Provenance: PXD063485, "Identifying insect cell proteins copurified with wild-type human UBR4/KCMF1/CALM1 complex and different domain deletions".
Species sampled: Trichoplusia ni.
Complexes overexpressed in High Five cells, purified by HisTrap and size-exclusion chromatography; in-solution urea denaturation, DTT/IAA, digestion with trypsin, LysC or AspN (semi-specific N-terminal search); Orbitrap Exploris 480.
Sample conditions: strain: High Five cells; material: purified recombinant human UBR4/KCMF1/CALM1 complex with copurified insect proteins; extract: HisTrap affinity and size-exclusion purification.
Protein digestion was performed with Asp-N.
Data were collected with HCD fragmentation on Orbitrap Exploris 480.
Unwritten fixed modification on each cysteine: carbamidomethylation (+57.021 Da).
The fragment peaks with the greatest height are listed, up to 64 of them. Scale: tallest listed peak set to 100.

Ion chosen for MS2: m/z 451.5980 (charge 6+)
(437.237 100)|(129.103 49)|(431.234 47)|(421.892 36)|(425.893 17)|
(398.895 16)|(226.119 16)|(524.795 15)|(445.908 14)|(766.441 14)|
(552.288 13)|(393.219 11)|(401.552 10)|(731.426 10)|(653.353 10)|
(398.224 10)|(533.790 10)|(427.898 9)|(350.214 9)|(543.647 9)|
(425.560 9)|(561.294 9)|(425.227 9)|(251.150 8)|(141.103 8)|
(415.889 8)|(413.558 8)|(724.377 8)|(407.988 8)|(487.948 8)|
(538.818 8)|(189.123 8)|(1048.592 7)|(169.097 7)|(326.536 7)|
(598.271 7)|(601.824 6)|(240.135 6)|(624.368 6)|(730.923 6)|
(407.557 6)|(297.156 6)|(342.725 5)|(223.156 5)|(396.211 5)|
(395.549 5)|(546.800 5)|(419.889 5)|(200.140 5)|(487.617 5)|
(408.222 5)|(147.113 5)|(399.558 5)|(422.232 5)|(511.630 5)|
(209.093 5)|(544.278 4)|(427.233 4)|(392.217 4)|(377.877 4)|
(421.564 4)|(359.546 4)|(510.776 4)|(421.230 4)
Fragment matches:
226.119	b2
524.795	y9++
766.441	y15++
731.426	y14++ M+1
543.647	y16+++
724.377	y6
487.948	y14+++ M+1
538.818	b12++
1048.592	y9
240.135	b5-NH3++
624.368	y11++
730.923	y14++
297.156	b3
487.617	y14+++
408.222	b4-NH3
209.093	b2-NH3
359.546	b12+++
Assignment: PQAKAAAKPAAAPAGGVAKPKVGKSRNY
Certainty: fairly high, 90%
Next best: none in contention
Modifications: none
Formula: C120H202N38O33
Mass error: +5.4 ppm
Share of listed intensity explained: 20%
Bonds covered: 8 of 27
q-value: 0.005
Organism: Trichoplusia ni
Measured neutral mass: 2703.544 Da
Residues the ladder does not order: P1-Q2, K4-A12, G15-V17, A18-K19, P20-V22, G23-Y28